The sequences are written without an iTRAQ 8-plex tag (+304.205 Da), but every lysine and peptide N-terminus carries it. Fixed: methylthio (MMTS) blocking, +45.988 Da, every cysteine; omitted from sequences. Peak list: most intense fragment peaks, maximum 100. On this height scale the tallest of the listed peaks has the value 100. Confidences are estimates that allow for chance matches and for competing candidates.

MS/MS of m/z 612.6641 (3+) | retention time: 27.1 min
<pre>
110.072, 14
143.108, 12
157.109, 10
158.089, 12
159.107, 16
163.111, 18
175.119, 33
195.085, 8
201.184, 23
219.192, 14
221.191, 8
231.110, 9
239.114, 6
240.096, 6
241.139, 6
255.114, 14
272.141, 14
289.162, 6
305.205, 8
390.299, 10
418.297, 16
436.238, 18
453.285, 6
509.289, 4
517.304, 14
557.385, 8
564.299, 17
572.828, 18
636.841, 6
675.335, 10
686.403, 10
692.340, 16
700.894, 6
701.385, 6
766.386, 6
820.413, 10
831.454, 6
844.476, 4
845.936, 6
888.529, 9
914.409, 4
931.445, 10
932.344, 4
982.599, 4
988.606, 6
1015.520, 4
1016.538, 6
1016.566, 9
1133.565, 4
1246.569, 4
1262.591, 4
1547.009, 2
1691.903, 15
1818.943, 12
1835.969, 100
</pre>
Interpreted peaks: 175.119 = y1 +R, 289.162 = y2 +N, 436.238 = y3 +F, 564.299 = y4 +Q, 692.340 = y5 +Q, 820.413 = y6 +Q, 1133.565 = y9 +ANQ, 1262.591 = y10 +E, 418.297 = b1 +L, 888.529 = b5, 1016.566 = b6 +Q, 572.828 = b7^2 +Q, 636.841 = b8^2 +Q, 700.894 = b9^2 +Q, 831.454 = b11^2 +FN, 157.109 = y1-H2O, 158.089 = y1-NH3, 272.141 = y2-NH3, 675.335 = y5-NH3, 931.445 = y7-NH3, 557.385 = b2-NH3, 686.403 = b3-NH3, 390.299 = a1
Rank 1: LREANQQQQFNR (0.99)
PTMs: only the fixed ones
Chemical formula: C70[13C]7H126N27[15N]O24
Monoisotopic mass: 1834.9705 Da
Mass error: -0.0 ppm
Matched intensity: 41%
Backbone bonds with an ion: 10 of 11
From protein: Spectrin alpha chain, non-erythrocytic 1 (SPTAN1, Q13813)
Protein positions: 674-685
Observed mass: 1834.970 Da
Order taken from the database: A4-N5

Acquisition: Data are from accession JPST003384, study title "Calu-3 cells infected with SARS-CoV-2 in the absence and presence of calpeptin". The biological source of the sample is Homo sapiens. The sample: strain: Calu-3; material: cells. Proteins were cut into peptides with trypsin. For these measurements the instrument was TripleTOF 5600.